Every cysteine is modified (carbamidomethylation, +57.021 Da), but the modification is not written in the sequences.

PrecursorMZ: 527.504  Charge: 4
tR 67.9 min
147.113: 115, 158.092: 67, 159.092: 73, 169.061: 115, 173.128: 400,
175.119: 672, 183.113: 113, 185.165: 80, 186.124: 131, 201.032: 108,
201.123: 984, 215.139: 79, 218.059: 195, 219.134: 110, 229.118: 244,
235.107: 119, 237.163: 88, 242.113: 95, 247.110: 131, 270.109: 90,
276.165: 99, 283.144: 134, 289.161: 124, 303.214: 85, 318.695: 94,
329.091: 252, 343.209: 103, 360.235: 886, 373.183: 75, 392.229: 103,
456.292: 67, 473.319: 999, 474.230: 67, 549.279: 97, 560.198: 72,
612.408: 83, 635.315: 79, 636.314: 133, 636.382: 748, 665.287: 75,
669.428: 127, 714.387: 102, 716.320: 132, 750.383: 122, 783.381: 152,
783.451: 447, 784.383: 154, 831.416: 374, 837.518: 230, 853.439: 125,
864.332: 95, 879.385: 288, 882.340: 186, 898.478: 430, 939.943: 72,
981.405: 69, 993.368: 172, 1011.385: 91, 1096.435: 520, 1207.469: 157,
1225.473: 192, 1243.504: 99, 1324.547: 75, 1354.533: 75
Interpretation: VEGCYTRDEVDFYLGKR (prob. 99%)
Mods: only the fixed ones; Formula: C92H139N25O30S; Monoisotopic mass: 2105.9840 Da; Intensity explained: 54%; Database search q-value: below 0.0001; Source protein: Large ribosomal subunit protein eL33 (A0A8C4F476); Precursor neutral mass: 2105.987 Da; Stretches of unproven order: V1-E2, G3-C4, Y5-D8, E9-V10
Fragment ions:
473.319: y4
201.123: a2
360.235: y3
636.382: y5
175.119: y1
783.451: y6
898.478: y7
831.416: y13++
229.118: b2
218.059: internal-GC
186.124: internal-GK
343.209: y3-NH3
392.229: y6++
318.695: y5++
237.163: y4++
303.214: y2
1324.547: b11
373.183: internal-TRD
939.943: y15++
981.405: b8
456.292: y4-NH3
158.092: y1-NH3

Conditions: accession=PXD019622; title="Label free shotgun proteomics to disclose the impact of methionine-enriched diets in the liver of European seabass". The origin of the sample is Dicentrarchus labrax. Sample conditions: material: liver; time: 85 days of feeding. Enzymatic digestion was performed using trypsin. Data were collected on Q Exactive.